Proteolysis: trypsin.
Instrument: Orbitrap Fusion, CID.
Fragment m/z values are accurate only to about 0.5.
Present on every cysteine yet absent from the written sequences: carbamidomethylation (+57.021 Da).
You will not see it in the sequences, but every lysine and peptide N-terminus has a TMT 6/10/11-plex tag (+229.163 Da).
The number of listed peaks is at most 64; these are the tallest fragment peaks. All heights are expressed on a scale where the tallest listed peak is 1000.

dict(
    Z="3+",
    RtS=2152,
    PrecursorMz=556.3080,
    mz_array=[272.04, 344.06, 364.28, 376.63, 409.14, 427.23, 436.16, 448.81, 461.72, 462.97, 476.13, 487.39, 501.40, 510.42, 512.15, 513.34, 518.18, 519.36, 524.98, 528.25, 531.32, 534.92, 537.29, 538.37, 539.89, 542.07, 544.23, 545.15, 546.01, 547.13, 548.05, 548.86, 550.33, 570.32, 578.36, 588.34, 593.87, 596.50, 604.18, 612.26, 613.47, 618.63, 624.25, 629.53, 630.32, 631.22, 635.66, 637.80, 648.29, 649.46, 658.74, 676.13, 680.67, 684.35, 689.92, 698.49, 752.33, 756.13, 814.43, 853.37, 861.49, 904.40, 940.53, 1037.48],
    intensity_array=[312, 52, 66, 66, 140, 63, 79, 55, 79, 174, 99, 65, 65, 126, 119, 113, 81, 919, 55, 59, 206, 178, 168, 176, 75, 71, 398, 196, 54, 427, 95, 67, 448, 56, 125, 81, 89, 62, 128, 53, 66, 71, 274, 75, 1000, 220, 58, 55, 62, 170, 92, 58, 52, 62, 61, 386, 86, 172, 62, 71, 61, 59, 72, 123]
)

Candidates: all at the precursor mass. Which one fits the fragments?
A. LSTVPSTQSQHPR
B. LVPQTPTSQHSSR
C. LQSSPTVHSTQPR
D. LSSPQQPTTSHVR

LSTVPSTQSQHPR, candidate A.

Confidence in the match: 0.99
Matched peaks: 272.04: y(2), 409.14: y(3), 537.29: y(4), 624.25: y(5), 752.33: y(6), 376.63: y(6)(2+), 853.37: y(7), 427.23: y(7)(2+), 940.53: y(8), 1037.48: y(9), 519.36: y(9)(2+), 531.32: b(3), 630.32: b(4), 814.43: b(6), 698.49: b(11)(2+), 510.42: y(9)-H2O(2+), 550.33: precursor-H2O(3+), 631.22: b(4) 13C